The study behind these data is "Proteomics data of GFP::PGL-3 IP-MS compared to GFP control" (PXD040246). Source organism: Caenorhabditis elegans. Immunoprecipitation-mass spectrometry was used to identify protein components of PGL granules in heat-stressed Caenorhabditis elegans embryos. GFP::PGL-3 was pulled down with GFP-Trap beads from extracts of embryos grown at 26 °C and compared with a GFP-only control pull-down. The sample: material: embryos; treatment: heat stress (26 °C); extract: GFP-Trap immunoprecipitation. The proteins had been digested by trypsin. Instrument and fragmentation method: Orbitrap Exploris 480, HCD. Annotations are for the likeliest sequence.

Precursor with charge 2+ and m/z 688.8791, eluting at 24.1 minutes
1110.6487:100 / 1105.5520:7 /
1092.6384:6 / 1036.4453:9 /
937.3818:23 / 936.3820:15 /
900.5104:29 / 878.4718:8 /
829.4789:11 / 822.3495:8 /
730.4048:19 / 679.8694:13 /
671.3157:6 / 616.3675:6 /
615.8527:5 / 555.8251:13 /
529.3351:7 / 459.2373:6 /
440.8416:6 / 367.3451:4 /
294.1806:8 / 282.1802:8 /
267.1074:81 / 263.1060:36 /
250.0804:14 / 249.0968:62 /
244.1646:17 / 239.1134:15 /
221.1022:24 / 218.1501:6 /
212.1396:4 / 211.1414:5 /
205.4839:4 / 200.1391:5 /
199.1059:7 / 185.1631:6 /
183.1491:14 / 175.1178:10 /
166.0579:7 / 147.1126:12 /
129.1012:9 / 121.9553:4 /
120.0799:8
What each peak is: y1+ +K at 147.1126 | y2+ +A at 218.1501 | y5+ +PTL at 529.3351 | y6+ +S at 616.3675 | y7+ +N at 730.4048 | y8+ +V at 829.4789 | y9+ +A at 900.5104 | y11+ +PI at 1110.6487 | y11++ at 555.8251 | b2+ +EH at 267.1074 | y1-H2O+ at 129.1012 | y2-H2O+ at 200.1391 | y11-H2O+ at 1092.6384 | y12-NH3++ at 615.8527 | b2-H2O+ at 249.0968 | b4-H2O+ at 459.2373 | a2+ at 239.1134 | precursor-H2O++ at 679.8694 | int PI-CO at 183.1491 | int PT at 199.1059 | int PI at 211.1414 | int PIA at 282.1802
Best candidate: EHPIAVNSPTLAK
Conf.: 0.99
Calculated monoisotopic mass: 1375.7460 Da; Matched intensity: 66%; Bond coverage: 8 of 12; Protein: BCAS3 WD40 domain-containing protein (CELE_F56C9.10, A0A486WY26); Position in protein: 631-643; Taxon: Caenorhabditis elegans; Neutral mass: 1375.744 Da; Residues the ladder does not order: E1-H2, P3-I4, P9-L11